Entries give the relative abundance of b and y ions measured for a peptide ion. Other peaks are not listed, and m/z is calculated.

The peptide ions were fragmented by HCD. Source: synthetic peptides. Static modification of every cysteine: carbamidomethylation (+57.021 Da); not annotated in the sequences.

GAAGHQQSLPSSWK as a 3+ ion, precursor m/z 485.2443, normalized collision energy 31
129.066	999	b2
147.113	95	y1
200.103	140	b3
302.658	192	y5^2+
333.192	51	y2
359.200	55	y6^2+
369.170	54	b8^2+
394.183	69	b5
420.224	46	y3
507.256	93	y4
599.304	52	y10^2+
604.309	589	y5
627.815	48	y11^2+
650.300	38	b7
663.333	128	y12^2+
717.393	28	y6
737.333	94	b8
804.425	31	y7
932.484	28	y8
1060.542	24	y9

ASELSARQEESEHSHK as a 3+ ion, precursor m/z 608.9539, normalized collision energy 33
147.113	79	y1
159.076	240	b2
284.172	111	y2
288.119	186	b3
362.672	38	y6^2+
371.204	134	y3
508.263	86	y4
669.313	225	y11^2+
712.829	999	y12^2+
724.337	107	y6
769.371	929	y13^2+
833.893	633	y14^2+
839.874	56	b15^2+
853.380	45	y7
877.409	391	y15^2+

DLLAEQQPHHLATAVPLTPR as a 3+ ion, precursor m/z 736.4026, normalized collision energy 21
229.118	470	b2
342.202	387	b3
413.239	179	b4
542.282	128	b5
583.356	767	y5
641.831	136	b11^2+
670.341	80	b6
677.349	262	b12^2+
682.425	66	y6
705.404	450	y13^2+
727.873	579	b13^2+
763.392	357	b14^2+
769.434	70	y14^2+
798.399	121	b7
812.926	642	b15^2+
833.463	190	y15^2+
854.509	252	y8
897.984	640	y16^2+
925.547	115	y9
933.503	999	y17^2+
990.045	241	y18^2+
1032.511	93	b9

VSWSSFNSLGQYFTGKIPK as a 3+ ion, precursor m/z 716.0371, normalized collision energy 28
147.113	23	y1
187.108	255	b2
244.166	450	y2
322.211	7	y6^2+
357.250	69	y3
373.187	22	b3
395.745	16	y7^2+
460.219	30	b4
477.276	23	y8^2+
485.345	7	y4
541.306	8	y9^2+
542.366	59	y5
569.816	87	y10^2+
626.358	44	y11^2+
643.414	83	y6
669.874	82	y12^2+
726.896	160	y13^2+
790.482	102	y7
800.430	229	y14^2+
843.946	505	y15^2+
887.462	999	y16^2+
953.545	88	y8
980.502	562	y17^2+
1000.499	7	b18^2+
1024.018	434	y18^2+
1081.604	35	y9
1138.625	162	y10
1251.710	38	y11
1338.742	34	y12
1452.785	15	y13

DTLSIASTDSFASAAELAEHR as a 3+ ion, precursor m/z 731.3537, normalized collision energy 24
175.119	51	y1
217.082	94	b2
330.166	78	b3
417.198	121	b4
512.258	196	y4
601.319	57	b6
644.818	33	y12^2+
688.351	35	b7
702.331	95	y13^2+
752.855	119	y14^2+
754.384	54	y6
796.371	504	y15^2+
825.421	81	y7
831.890	999	y16^2+
888.432	298	y17^2+
896.458	36	y8
931.948	554	y18^2+
983.490	68	y9
988.490	81	y19^2+
1054.528	62	y10

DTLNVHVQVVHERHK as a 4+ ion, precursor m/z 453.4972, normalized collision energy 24
147.113	31	y1
217.082	148	b2
285.161	6	y4^2+
330.166	6	b3
353.691	11	y5^2+
414.891	7	b11^3+
423.571	43	y10^3+
454.235	121	b8^2+
456.593	78	y11^3+
494.608	368	y12^3+
516.789	15	y8^2+
532.302	999	y13^3+
555.625	16	b14^3+
565.985	58	y14^3+
566.323	99	y9^2+
569.315	52	y4
634.852	91	y10^2+
684.386	35	y11^2+
706.374	17	y5
741.408	32	y12^2+

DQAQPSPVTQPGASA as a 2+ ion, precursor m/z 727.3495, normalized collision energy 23
177.087	145	y2
244.093	271	b2
248.124	26	y3
315.130	220	b3
402.198	999	y5
443.188	377	b4
530.257	94	y6
540.241	23	b5
627.273	122	b6
631.305	116	y7
823.394	84	b8
827.426	168	y9
914.458	27	y10
924.442	82	b9
1011.511	488	y11
1052.501	509	b10
1139.569	32	y12
1206.575	26	b12
1210.606	24	y13
1277.612	85	b13

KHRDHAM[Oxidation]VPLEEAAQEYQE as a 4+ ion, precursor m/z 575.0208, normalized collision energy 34
148.060	999	y1
266.161	12	b2
276.119	71	y2
298.145	18	b7^3+
331.168	39	b8^3+
363.519	31	b9^3+
422.262	13	b3
439.182	39	y3
444.228	30	b11^3+
446.714	74	b7^2+
487.242	70	b12^3+
496.248	342	b8^2+
510.921	24	b13^3+
537.289	51	b4
544.775	100	b9^2+
601.317	277	b10^2+
620.300	37	b16^3+
665.838	291	b11^2+
730.359	312	b12^2+
765.878	203	b13^2+
801.396	121	b14^2+
865.426	58	b15^2+
929.947	73	b16^2+
991.489	41	b8

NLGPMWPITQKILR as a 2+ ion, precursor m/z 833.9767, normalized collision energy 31
175.119	95	y1
228.134	94	b2
285.156	22	b3
288.203	36	y2
484.816	38	y8^2+
513.249	35	b5
577.856	123	y9^2+
691.902	130	y11^2+
699.328	32	b6
720.413	278	y12^2+
758.488	31	y6
968.625	999	y8
1154.704	190	y9
1285.745	27	y10
1382.798	107	y11
1439.819	96	y12

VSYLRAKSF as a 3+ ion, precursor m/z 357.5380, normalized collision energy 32
166.086	999	y1
253.118	508	y2
361.221	135	y6^2+
442.753	139	y7^2+
486.269	219	y8^2+
608.352	793	y5
721.436	921	y6
884.499	120	y7

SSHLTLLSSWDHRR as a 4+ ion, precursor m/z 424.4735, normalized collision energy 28
175.071	11	b2
175.119	75	y1
234.643	247	y3^2+
263.635	10	b5^2+
286.144	6	y6^3+
292.157	9	y4^2+
312.130	65	b3
315.155	9	y7^3+
320.177	13	b6^2+
352.849	8	y8^3+
385.196	57	y5^2+
424.227	91	y10^3+
425.214	91	b4
428.712	146	y6^2+
468.279	40	y3
472.228	999	y7^2+
507.608	7	y12^3+
528.770	337	y8^2+
536.618	8	y13^3+
583.306	5	y4
585.312	48	y9^2+
635.836	11	y10^2+
639.346	135	b6
692.378	13	y11^2+
752.430	8	b7

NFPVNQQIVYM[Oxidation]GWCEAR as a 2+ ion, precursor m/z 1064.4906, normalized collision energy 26
175.119	15	y1
246.156	21	y2
262.119	28	b2
359.171	57	b3
375.199	25	y3
458.240	16	b4
535.229	82	y4
572.283	21	b5
700.341	67	b6
778.330	129	y6
835.874	46	y13^2+
933.935	999	y15^2+
941.484	63	b8
1007.469	72	y16^2+
1040.552	24	b9
1088.429	280	y8
1187.497	281	y9
1300.581	155	y10
1428.640	133	y11
1556.698	75	y12
1670.741	90	y13
1866.863	41	y15

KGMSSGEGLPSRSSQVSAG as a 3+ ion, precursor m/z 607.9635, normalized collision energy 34
147.076	459	y2
186.124	41	b2
234.108	183	y3
317.164	48	b3
333.177	20	y4
339.150	54	b7^2+
367.661	60	b8^2+
404.196	34	b4
424.203	31	b9^2+
488.246	41	y10^2+
491.228	47	b5
516.245	15	b11^2+
548.250	51	b6
573.299	14	y12^2+
594.296	41	b12^2+
637.812	27	b13^2+
637.820	27	y13^2+
677.292	86	b7
681.328	118	b14^2+
734.314	734	b8
745.357	999	b15^2+
794.891	336	b16^2+
838.407	243	b17^2+
847.394	318	y18^2+
847.398	318	b9
975.485	157	y10

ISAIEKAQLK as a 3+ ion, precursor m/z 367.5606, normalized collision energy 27
147.113	110	y1
201.123	74	b2
260.197	71	y2
272.160	100	b3
294.197	19	y5^2+
358.719	35	y6^2+
388.255	43	y3
415.261	410	y7^2+
450.779	321	y8^2+
459.293	192	y4
494.295	999	y9^2+
587.388	260	y5
716.430	545	y6
829.514	189	y7
841.478	36	b8
900.551	6	y8